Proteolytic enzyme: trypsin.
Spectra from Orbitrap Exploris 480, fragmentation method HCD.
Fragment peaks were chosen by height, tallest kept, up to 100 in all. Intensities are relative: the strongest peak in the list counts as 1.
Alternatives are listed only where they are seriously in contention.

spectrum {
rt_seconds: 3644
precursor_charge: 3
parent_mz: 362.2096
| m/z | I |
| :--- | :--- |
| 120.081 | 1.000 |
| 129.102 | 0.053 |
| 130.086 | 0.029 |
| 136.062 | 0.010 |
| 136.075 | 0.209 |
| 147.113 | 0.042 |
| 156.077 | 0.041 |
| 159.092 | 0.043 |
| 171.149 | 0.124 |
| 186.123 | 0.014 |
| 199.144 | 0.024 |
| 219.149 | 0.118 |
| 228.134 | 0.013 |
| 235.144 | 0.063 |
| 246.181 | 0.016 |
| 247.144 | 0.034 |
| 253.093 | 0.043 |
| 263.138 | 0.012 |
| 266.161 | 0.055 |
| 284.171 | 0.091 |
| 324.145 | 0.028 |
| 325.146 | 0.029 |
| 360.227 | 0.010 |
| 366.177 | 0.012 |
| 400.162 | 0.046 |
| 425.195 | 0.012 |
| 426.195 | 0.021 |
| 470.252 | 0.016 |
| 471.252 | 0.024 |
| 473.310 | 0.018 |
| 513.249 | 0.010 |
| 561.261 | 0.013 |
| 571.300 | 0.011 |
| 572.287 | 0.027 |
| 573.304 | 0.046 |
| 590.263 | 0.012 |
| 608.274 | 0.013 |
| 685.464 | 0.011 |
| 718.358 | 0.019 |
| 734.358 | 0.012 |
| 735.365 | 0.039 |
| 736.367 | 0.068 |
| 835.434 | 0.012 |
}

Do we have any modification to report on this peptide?
No.

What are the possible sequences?
1) FDHIVLNVK (firm)

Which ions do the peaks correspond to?
imm(F) 120.081
y1-18 129.102
y1-17 130.086
y1 147.113
internal LN 228.134
y2 246.181
internal DH 253.093
y3 360.227
internal DHI 366.177
b3 400.162
y4 473.310
b4 513.249
y6 685.464

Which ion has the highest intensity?
m/z 120.081 is assigned as imm(F), that is, the immonium ion of phenylalanine.

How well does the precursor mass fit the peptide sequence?
m/z calculated: 362.2098. Resulting error: -0.7 ppm.

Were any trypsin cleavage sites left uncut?
Missed cleavages: none.

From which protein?
VOC domain-containing protein (Rmet_4030, Q1LG28), residues 8 to 16.